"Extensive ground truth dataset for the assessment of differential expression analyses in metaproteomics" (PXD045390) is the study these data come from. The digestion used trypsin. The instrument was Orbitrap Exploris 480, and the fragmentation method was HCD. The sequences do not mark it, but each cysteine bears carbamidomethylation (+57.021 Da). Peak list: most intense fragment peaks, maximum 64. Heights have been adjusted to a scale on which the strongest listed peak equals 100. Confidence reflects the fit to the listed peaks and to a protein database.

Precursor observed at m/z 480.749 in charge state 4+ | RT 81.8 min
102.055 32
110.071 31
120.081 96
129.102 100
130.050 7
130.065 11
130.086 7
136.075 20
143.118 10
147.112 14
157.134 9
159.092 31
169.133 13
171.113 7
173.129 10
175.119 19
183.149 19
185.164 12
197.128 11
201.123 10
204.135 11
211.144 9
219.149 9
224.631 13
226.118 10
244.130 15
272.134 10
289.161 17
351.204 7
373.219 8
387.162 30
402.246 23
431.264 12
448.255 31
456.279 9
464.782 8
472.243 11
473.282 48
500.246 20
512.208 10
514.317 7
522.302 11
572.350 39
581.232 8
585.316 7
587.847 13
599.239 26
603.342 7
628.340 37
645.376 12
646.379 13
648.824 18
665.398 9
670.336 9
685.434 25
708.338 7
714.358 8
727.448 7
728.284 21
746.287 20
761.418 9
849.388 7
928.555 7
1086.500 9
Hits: {"EERDSEFVDKLVAINR": 0.99}
Molecular formula: C82H134N24O29 | Monoisotopic mass: 1918.9749 Da | Share of listed intensity explained: 39% | Backbone bonds with an ion: 9 of 15 | Observed mass: 1918.967 Da
Fragment matches:
102.055 32 a1
110.071 31 unassigned
120.081 96 Imm-F
129.102 100 unassigned
130.050 7 unassigned
130.065 11 unassigned
130.086 7 unassigned
136.075 20 unassigned
143.118 10 unassigned
147.112 14 unassigned
157.134 9 unassigned
159.092 31 unassigned
169.133 13 unassigned
171.113 7 unassigned
173.129 10 unassigned
175.119 19 y1
183.149 19 unassigned
185.164 12 unassigned
197.128 11 unassigned
201.123 10 unassigned
204.135 11 unassigned
211.144 9 unassigned
219.149 9 unassigned
224.631 13 unassigned
226.118 10 unassigned
244.130 15 unassigned
272.134 10 y2-17
289.161 17 y2
351.204 7 unassigned
373.219 8 unassigned
387.162 30 unassigned
402.246 23 y3
431.264 12 unassigned
448.255 31 unassigned
456.279 9 internal-VDKL
464.782 8 y8^2
472.243 11 unassigned
473.282 48 y4
500.246 20 unassigned
512.208 10 b4-18
514.317 7 y9^2
522.302 11 unassigned
572.350 39 y5
581.232 8 unassigned
585.316 7 unassigned
587.847 13 y10^2
599.239 26 b5-18
603.342 7 unassigned
628.340 37 unassigned
645.376 12 unassigned
646.379 13 unassigned
648.824 18 unassigned
665.398 9 unassigned
670.336 9 unassigned
685.434 25 y6
708.338 7 unassigned
714.358 8 unassigned
727.448 7 unassigned
728.284 21 b6-18
746.287 20 b6
761.418 9 unassigned
849.388 7 unassigned
928.555 7 y8
1086.500 9 unassigned
Further peaks fit a co-eluting peptide: DRDIKPLDAWEHPFGK (4+), giving y1 147.112, y2 204.135, y3 351.204, b3 387.162, y4 448.255, b4 500.246, y5 585.316, b5 628.340, y6 714.358, y9 1086.500